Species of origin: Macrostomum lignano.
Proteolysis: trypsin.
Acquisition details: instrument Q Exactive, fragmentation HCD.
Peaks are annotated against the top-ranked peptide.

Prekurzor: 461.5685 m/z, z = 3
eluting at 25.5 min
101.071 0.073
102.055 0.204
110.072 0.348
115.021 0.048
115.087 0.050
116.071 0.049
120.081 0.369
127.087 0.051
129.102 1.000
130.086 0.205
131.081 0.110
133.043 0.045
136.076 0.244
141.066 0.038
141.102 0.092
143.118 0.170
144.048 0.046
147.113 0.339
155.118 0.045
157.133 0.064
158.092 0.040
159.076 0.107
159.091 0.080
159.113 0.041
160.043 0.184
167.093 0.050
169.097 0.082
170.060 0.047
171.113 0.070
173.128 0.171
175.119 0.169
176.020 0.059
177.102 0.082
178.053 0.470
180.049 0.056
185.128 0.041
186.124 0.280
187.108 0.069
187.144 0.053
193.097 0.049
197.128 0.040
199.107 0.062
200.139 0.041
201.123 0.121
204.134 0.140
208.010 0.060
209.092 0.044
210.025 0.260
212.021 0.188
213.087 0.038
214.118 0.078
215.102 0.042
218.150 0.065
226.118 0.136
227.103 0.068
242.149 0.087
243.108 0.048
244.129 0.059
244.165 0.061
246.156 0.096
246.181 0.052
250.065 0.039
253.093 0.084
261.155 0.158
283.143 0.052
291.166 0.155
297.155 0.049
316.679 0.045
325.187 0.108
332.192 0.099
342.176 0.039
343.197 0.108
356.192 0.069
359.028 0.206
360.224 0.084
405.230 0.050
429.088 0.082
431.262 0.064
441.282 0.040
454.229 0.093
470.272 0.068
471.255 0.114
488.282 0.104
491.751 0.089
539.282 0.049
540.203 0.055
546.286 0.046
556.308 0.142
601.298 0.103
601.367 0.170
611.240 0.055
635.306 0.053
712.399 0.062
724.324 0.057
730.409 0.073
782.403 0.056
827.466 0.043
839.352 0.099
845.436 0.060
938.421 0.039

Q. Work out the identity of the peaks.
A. immonium E at 102.06, immonium H at 110.07, y1-18 at 129.10, y1-17 at 130.09, y2^2+ at 131.08, y1 at 147.11, a2 at 173.13, b2 at 201.12, y2-17 at 244.13, a3 at 244.17, y2 at 261.16, y3 at 332.19, y4 at 431.26, y9^2+ at 491.75, y5 at 546.29, y12^2+ at 635.31, y7-18 at 712.40, b7 at 724.32, y7 at 730.41, y8 at 845.44

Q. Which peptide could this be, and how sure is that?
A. LSAEHDALDVANK [very high]

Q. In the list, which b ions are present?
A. b2 and b7.